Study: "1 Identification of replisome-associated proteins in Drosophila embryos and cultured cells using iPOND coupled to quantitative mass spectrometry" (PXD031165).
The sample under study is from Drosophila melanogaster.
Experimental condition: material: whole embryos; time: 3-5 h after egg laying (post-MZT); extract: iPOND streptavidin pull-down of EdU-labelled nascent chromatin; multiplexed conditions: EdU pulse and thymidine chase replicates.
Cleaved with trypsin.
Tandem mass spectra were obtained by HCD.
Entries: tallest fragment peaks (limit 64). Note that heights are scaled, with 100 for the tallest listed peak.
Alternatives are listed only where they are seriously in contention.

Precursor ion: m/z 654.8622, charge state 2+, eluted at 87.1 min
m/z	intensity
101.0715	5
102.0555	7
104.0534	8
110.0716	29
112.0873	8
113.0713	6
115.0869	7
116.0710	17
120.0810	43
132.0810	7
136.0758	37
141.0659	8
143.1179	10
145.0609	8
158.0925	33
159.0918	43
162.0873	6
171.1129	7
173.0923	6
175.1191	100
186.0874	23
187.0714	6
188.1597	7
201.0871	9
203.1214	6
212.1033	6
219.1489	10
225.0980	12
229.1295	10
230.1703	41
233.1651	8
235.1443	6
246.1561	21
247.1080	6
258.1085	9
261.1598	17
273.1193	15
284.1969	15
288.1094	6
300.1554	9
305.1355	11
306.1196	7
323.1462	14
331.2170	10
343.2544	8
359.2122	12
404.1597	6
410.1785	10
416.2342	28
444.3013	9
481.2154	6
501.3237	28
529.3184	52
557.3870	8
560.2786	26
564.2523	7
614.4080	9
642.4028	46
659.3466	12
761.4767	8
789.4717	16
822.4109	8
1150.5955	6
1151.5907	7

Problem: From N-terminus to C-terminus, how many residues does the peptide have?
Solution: 9 residues in total.

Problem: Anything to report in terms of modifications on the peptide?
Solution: Yes, the peptide is modified: a TMT 6/10/11-plex tag on the N-terminus.

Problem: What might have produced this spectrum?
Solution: (tmt)-EGILFVMDR - firm, 99%

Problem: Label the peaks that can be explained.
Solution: 102.0555 is imm E, 104.0534 is imm M, 112.0873 is imm R-NH3, 120.0810 is imm F, 143.1179 is int(GI-CO), 158.0925 is y1-NH3, 171.1129 is int(GI), 175.1191 is y1, 230.1703 is intact tag, 233.1651 is int(LF-CO), 261.1598 is int(LF), 273.1193 is y2-NH3, 284.1969 is int(GIL), 331.2170 is a1, 359.2122 is b1, 404.1597 is y3-NH3, 416.2342 is b2, 501.3237 is a3, 529.3184 is b3, 614.4080 is a4, 642.4028 is b4, 761.4767 is a5, 789.4717 is b5

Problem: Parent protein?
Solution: Glorund, isoform D (glo, A0ACD4DAT6), residues 176 to 184.

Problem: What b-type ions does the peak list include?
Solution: b1, b2, b3, b4 and b5.